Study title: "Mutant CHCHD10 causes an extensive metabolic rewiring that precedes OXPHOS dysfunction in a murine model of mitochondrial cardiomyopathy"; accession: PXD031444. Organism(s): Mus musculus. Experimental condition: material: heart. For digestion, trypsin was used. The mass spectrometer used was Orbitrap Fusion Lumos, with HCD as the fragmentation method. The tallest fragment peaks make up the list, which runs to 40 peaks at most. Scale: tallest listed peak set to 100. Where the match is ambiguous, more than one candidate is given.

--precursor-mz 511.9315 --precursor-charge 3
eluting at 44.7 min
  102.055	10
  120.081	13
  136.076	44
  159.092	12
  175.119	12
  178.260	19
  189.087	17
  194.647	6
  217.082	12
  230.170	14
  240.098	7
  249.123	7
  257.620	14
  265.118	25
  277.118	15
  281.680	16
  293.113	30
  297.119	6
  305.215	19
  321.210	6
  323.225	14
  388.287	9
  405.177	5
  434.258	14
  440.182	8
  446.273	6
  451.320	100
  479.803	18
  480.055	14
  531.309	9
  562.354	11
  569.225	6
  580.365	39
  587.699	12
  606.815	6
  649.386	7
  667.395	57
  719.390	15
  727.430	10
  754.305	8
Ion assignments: 451.32 (y_1+), 580.37 (y_2+), 667.40 (y_3+), 293.11 (b_2+), 440.18 (b_3+), 569.23 (b_4+), 754.31 (b_6+), 562.35 (y_2-H2O+), 281.68 (y_2-H2O++), 649.39 (y_3-H2O+), 265.12 (a_2+), 189.09 (int. SE-CO), 217.08 (int. SE), 249.12 (int. EF-CO), 277.12 (int. EF), 405.18 (int. FEQ), 102.06 (imm E), 120.08 (imm F), 136.08 (imm Y), 305.22 (cleaved tag)
Rank 1: YEFEQGLSEK[+304.2071]
ID confidence: high
Calculated mass: 1532.7683 Da | Intensity explained: 67% | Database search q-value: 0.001